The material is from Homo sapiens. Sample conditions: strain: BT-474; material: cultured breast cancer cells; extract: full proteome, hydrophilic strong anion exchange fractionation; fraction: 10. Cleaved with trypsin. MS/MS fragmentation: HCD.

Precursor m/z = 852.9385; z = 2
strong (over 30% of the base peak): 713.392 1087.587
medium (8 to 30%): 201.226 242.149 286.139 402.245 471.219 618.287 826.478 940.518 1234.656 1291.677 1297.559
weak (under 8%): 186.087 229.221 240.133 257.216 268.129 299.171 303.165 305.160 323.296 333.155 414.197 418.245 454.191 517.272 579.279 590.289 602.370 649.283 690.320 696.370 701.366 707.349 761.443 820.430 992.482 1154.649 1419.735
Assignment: [Carbamyl]-EIQGFFNIPVDNLR
Estimated probability: 0.99
Modified residues: carbamylation on the N-terminus; Elemental formula: C77H117N21O23; Monoisotopic mass: 1703.8631 Da; Error: -0.4 ppm; Intensity explained: 81%; From protein: Phosphoribosyl pyrophosphate synthase-associated protein 2 (PRPSAP2, O60256); Residues: 151-164; Observed mass: 1703.862 Da; Order not shown by the fragments: E1-I2, P9-V10, N12-R14
Ions assigned:
713.39 → y6+
1087.59 → y9+
1291.68 → y11+
471.22 → b4+
940.52 → y8+
826.48 → y7+
286.14 → b2+
242.15 → int IQ
402.25 → y3+
1234.66 → y10+
618.29 → b5+
992.48 → b8+
299.17 → int IQG
414.20 → b3+
517.27 → y4+
186.09 → int QG
333.16 → int QGF
696.37 → y6-NH3+
701.37 → y12-H2O++
1419.74 → y12+
268.13 → b2-H2O+
590.29 → a5+
454.19 → b4-NH3+